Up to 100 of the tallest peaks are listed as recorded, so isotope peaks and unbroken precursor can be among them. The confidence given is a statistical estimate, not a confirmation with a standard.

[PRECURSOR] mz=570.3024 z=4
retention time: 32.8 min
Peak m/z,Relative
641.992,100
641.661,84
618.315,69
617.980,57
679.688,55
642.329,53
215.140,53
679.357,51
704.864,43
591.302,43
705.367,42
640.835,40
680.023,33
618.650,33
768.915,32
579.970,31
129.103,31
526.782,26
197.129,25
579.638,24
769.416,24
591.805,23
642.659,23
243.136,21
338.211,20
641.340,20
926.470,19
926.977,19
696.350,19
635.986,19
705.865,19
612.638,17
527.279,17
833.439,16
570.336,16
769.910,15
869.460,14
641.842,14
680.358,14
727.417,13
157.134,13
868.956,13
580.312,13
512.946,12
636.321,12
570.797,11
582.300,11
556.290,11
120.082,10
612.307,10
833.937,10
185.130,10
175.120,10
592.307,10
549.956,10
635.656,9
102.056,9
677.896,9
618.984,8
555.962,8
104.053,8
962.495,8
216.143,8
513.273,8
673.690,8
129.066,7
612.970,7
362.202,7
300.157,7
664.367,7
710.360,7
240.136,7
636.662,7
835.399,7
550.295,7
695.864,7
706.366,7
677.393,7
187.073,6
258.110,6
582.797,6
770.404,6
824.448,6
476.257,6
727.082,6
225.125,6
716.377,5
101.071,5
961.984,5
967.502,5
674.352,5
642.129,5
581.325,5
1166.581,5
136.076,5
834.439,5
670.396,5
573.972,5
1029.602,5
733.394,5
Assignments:
ion	m/z
immonium Q	101.071
a1+	102.056
immonium Y	136.076
int LA-CO	157.134
y1+	175.120
int LA	185.130
int AD	187.073
a2+	215.140
a2+ iso1	216.143
b2-H2O+	225.125
b2+	243.136
int ADA	258.110
int LAD	300.157
b3-H2O+	338.211
y5++	362.202
y7++	476.257
y12+++	512.946
y8++	526.782
y8++ iso1	527.279
y13+++	555.962
y14+++	579.638
y14+++ iso1	579.970
y9-H2O++	582.300
y9-H2O++ iso1	582.797
y9++	591.302
y9++ iso1	591.805
y9++ iso2	592.307
y15+++	617.980
y15+++ iso1	618.315
y15+++ iso2	618.650
y15+++ iso3	618.984
y10++	640.835
y10++ iso1	641.340
y16+++	641.661
y10++ iso2	641.842
y16+++ iso1	641.992
y16+++ iso2	642.329
y16+++ iso3	642.659
y17+++	679.357
y17+++ iso1	679.688
y17+++ iso2	680.023
y17+++ iso3	680.358
y11-H2O++	695.864
y11-NH3++	696.350
y11++	704.864
y11++ iso1	705.367
y11++ iso2	705.865
y11++ iso3	706.366
y12++	768.915
y12++ iso1	769.416
y13++	833.439
y13++ iso1	833.937
y13++ iso2	834.439
y14++	868.956
y14++ iso1	869.460
y15++	926.470
y15++ iso1	926.977
y16++	961.984
First choice: EILADAEKQVETVETQYRR, probability 99%
Elemental formula: C97H160N28O35
Monoisotopic mass: 2277.1601 Da
Explained intensity: 77%
Protein match: DNA-directed RNA polymerase subunit beta' (rpoC, A0A1M6LZ86)
Stretches of unproven order: E1-I2, V13-E14, T15-R18

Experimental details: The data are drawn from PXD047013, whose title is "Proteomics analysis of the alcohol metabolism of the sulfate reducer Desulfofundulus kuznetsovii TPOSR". In terms of species, the sample is from Desulfofundulus sp. TPOSR. The sample: strain: TPOSR (DSM 110707); genome: GCF_011393055.1; material: cells; treatment: lactate (20 mM) as electron donor; time: mid-exponential phase. Proteins were proteolysed with trypsin. MS/MS on Orbitrap Exploris 480, fragmentation by HCD.